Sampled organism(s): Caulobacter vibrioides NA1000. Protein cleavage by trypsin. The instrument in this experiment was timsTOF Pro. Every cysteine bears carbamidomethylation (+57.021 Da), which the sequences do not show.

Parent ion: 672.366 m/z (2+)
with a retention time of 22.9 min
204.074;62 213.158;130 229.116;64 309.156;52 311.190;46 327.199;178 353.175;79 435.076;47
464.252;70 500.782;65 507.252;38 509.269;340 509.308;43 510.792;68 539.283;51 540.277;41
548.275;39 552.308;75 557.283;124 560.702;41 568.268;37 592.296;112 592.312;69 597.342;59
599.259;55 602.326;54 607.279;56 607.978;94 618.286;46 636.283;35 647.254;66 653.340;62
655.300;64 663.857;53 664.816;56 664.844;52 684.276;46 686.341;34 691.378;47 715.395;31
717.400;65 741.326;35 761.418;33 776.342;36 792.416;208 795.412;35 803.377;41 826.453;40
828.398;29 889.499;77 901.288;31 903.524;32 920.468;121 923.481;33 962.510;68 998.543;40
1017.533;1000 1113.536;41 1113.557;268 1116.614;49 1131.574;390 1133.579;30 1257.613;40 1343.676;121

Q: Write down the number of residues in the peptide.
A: 13 residues.

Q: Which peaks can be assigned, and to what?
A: 1017.53 = y10, 1131.57 = y11, 509.27 = y10(2+), 1113.56 = y11-H2O, 792.42 = y7, 327.20 = b3, 213.16 = b2, 557.28 = y11-H2O(2+), 920.47 = y9, 552.31 = b6, 464.25 = b5-NH3, 592.31 = y5, 663.86 = parent-NH3(2+), 691.38 = y6

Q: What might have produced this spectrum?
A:
1) VLNPGATVSQTTR (99%)

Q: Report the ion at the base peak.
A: That's y10 at m/z 1017.533, in other words the last 10 residues (PGATVSQTTR), charge 1+.

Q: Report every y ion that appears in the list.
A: y5, y6, y7, y9, y10 and y11.

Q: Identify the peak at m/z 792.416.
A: m/z 792.416 is y7: the last 7 residues (TVSQTTR), charge 1+.

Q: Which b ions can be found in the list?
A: b2, b3 and b6.